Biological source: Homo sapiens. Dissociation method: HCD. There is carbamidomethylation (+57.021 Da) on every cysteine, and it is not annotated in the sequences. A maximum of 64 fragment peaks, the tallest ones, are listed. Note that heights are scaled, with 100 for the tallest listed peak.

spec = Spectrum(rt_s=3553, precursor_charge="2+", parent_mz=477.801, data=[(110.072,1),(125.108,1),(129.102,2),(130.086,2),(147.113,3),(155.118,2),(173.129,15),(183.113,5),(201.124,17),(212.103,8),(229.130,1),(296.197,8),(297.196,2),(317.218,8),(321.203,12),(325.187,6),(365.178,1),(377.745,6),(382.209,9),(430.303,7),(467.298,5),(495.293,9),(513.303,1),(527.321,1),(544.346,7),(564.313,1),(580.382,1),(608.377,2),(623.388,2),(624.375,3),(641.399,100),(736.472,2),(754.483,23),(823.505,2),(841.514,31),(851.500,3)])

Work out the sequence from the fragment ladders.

Precursor record: m/z 477.801 | charge 2+ | neutral mass 953.587 Da.

Stepping through the y ions from the C-terminus, beginning from water plus a proton (19.018):
y1 147.113: +128.095 = K
y3 317.218: +170.105 = a gap that fits A + V, or G + L/I (order open)
y4 430.303: +113.085 = L/I
y5 544.346: +114.043 = N
y6 641.399: +97.053 = P
y7 754.483: +113.084 = L/I
y8 841.514: +87.031 = S
Step from the final y ion to the whole peptide (MH+): 113.08 = L/I

Sequence with mass gaps: LSLPNL[170.105]K. L = Leu or Ile.

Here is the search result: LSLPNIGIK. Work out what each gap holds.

GI accounts for the 170.105 gap (calc. 170.106).
The peptide's calculated mass is 953.591 Da.

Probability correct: 0.99
Peak assignments:
129.102  y1-H2O
130.086  y1-NH3
147.113  y1
173.129  a2
183.113  b2-H2O
201.124  b2
212.103  int(PN)
296.197  b3-H2O
317.218  y3
321.203  y6²⁺
325.187  int(LPN)
377.745  y7²⁺
382.209  int(PNIG)
430.303  y4
495.293  int(PNIGI)
527.321  y5-NH3
544.346  y5
624.375  y6-NH3
641.399  y6
754.483  y7
823.505  y8-H2O
841.514  y8